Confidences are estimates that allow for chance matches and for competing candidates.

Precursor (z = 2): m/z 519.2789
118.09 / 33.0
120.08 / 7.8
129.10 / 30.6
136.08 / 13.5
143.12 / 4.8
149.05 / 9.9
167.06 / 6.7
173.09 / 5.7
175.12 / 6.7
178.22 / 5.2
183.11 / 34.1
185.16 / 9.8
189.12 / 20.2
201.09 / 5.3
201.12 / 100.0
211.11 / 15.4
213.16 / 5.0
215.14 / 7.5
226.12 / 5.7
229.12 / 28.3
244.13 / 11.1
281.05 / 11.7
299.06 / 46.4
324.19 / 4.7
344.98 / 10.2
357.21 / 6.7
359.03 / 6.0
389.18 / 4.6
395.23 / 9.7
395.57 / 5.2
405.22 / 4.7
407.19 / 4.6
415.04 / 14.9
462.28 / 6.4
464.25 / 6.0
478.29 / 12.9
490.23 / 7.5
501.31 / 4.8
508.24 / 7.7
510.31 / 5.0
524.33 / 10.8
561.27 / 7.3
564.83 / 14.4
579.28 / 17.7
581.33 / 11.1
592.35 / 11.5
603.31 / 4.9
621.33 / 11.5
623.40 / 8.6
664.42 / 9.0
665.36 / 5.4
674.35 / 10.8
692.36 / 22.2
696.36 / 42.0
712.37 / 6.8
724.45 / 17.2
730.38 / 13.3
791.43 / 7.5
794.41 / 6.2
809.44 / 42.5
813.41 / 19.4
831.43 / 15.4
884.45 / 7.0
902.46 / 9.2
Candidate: EVIDKYTAV
Est. probability: 99%
Mods: none; Formula: C47H76N10O16; Theoretical neutral mass: 1036.5441 Da; Share of listed intensity explained: 48%; Taxon: Homo sapiens; Residues the ladder does not order: E1-V2, K5-T7
Fragment annotation: y1 118.09, y2 189.12, y5 581.33, y6 696.36, y7 809.44, y7^2+ 405.22, b2 229.12, y7-H2O 791.43, b2-H2O 211.11, b3-H2O 324.19, b6-H2O 730.38, b7-H2O 831.43, b8-H2O 902.46, a2 201.12, internal TA 173.09, internal VI-CO 185.16, internal VI 213.16, internal DK 244.13, internal IDK 357.21, internal DKY 407.19, internal KYTA 464.25, internal DKYT 508.24, imm Y 136.08

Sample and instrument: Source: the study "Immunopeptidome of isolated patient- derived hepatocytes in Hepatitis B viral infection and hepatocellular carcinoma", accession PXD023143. organism=Homo sapiens. Sample details: extract: HLA-I bound peptides (immunoprecipitation). The experiment did not involve protease digestion of the sample. The peptide ions were fragmented by HCD; the mass spectrometer was Orbitrap Fusion Lumos.